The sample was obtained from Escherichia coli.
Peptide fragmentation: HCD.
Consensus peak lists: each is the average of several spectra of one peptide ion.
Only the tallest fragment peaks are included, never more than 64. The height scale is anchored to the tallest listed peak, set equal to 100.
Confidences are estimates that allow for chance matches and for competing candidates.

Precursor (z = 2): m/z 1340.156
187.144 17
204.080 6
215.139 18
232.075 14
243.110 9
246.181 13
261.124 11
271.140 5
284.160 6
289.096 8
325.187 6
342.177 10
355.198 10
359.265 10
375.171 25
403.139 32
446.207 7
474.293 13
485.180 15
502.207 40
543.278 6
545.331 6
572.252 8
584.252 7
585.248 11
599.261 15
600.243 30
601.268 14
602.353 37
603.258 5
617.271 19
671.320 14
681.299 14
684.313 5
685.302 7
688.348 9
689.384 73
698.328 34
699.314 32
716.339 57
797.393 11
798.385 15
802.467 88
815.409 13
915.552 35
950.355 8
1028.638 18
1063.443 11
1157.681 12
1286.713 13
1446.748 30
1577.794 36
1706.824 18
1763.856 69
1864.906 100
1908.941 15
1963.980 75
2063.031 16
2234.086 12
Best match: TIC[Carbamidomethyl]AGNVVTGEMC[Carbamidomethyl]EELILSGADIVK 99%
Cleavages seen: 21 of 24
Order not shown by the fragments: T1-I2, G5-N6, V24-K25
Marked peaks:
ion	m/z
a2	187.144
C[Carbamidomethyl]A-CO internal	204.080
b2	215.139
C[Carbamidomethyl]A internal	232.075
AGN internal	243.110
y2	246.181
GNV internal	271.140
C[Carbamidomethyl]AG internal	289.096
AGNV internal	342.177
y3	359.265
b3	375.171
C[Carbamidomethyl]AGN internal	403.139
b4	446.207
y4	474.293
y5	545.331
b6-H2O	599.261
b6-NH3	600.243
y6	602.353
b6	617.271
a7	688.348
y7	689.384
b7-H2O	698.328
b7-NH3	699.314
b7	716.339
b8-H2O	797.393
b8-NH3	798.385
y8	802.467
b8	815.409
y9	915.552
y10	1028.638
y11	1157.681
y12	1286.713
y13	1446.748
y14	1577.794
y15	1706.824
y16	1763.856
y17	1864.906
y18	1963.980
y19	2063.031
y21	2234.086